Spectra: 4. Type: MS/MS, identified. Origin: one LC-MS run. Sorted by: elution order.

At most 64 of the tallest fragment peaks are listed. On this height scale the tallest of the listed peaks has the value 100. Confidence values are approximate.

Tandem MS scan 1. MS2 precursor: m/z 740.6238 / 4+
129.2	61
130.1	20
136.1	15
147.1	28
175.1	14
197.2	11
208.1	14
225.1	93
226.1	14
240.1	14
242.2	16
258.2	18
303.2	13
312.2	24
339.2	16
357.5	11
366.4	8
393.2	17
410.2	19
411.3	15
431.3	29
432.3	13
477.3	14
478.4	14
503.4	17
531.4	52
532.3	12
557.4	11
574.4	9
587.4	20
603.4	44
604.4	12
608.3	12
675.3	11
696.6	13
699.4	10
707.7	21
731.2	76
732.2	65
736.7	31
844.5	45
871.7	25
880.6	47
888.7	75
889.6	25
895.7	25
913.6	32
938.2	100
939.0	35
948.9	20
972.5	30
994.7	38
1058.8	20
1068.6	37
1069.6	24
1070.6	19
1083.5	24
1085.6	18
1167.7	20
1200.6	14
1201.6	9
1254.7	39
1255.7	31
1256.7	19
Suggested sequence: KFACNGTVIEHPEYGEVIQLQGDQRK (prob. 90%)
Assignments: {"147.1": "y1", "303.2": "y2", "431.3": "y3", "603.4": "y5", "731.2": "y6", "366.4": "y6++", "844.5": "y7", "972.5": "y8", "1085.6": "y9", "880.6": "y15++", "948.9": "y16++", "895.7": "y24+++", "1200.6": "b11", "888.7": "b16++", "938.2": "b17++", "994.7": "b18++", "1058.8": "b19++", "129.2": "y1-H2O", "1068.6": "y9-NH3", "1167.7": "y10-NH3", "258.2": "b2-H2O", "136.1": "imm. Y", "604.4": "y5 13C", "1069.6": "y9-NH3 13C", "1201.6": "b11 13C"}

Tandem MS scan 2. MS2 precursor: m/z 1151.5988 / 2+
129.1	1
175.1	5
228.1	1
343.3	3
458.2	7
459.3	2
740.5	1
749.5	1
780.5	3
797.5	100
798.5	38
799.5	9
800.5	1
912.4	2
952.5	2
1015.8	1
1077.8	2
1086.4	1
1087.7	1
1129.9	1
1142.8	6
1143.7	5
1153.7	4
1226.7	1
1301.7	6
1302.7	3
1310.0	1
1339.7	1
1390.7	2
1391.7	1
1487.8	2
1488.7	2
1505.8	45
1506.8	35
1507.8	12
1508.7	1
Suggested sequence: ARDDYKTLINAEDPPMVVVR (prob. 90%)
Assignments: {"175.1": "y1", "797.5": "y7", "343.3": "b3", "458.2": "b4", "1390.7": "b12", "1505.8": "b13", "780.5": "y7-NH3", "1487.8": "b13-H2O", "1488.7": "b13-NH3", "1142.8": "precursor-H2O++", "459.3": "b4 13C", "798.5": "y7 13C", "1391.7": "b12 13C", "1506.8": "b13 13C"}

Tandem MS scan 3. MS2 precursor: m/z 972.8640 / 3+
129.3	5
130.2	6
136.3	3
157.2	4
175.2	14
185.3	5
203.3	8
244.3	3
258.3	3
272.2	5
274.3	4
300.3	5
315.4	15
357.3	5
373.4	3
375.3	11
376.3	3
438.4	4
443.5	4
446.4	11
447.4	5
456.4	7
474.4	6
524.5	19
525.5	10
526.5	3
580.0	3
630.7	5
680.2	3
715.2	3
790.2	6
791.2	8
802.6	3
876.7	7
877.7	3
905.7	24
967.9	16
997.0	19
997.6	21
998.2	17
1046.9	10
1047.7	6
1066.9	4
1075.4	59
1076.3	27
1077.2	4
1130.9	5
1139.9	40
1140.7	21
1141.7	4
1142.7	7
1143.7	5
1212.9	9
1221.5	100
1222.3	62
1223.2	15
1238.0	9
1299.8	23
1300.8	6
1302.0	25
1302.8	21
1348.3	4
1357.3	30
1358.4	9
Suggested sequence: LTGMAFRVPTANVSVVDLTCRLEKPAK (prob. 90%)
Assignments: {"315.4": "y3", "443.5": "y4", "580.0": "y10++", "272.2": "b3", "680.2": "b13++", "1238.0": "b23++", "1302.0": "b24++", "375.3": "a4"}

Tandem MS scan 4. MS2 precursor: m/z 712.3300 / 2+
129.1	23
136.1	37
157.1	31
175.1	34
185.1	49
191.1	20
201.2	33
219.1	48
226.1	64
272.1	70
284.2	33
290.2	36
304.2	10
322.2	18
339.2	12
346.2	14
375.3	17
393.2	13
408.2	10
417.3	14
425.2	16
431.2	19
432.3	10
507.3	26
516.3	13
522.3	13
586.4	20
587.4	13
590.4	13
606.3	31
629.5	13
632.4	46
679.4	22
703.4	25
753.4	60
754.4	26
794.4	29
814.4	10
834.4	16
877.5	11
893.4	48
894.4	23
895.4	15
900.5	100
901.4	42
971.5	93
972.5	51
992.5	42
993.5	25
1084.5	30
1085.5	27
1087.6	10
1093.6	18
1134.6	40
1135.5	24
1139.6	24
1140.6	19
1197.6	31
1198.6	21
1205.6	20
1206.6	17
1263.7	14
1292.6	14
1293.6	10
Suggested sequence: MSAYAFFVQTCR (prob. 90%)
Assignments: {"175.1": "y1", "507.3": "y4", "606.3": "y5", "753.4": "y6", "900.5": "y7", "971.5": "y8", "1134.6": "y9", "1205.6": "y10", "1292.6": "y11", "219.1": "b2", "290.2": "b3", "157.1": "y1-H2O", "201.2": "b2-H2O", "272.1": "b3-H2O", "191.1": "a2", "425.2": "a4", "703.4": "precursor-H2O++", "136.1": "imm. Y", "754.4": "y6 13C", "901.4": "y7 13C", "972.5": "y8 13C", "1135.5": "y9 13C", "1206.6": "y10 13C", "1293.6": "y11 13C"}

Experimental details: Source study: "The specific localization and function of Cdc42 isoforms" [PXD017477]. Species sampled: Homo sapiens. Conditions of this sample: strain: HEK; material: cell lysate; extract: GFP-Trap immunoprecipitation, on-bead trypsin/LysC digest; time: 2 days after transfection. The proteins underwent trypsin digestion. Spectra were acquired by HCD fragmentation; the instrument was Orbitrap Fusion. Fragments were measured at unit resolution, so match them within 0.5 m/z.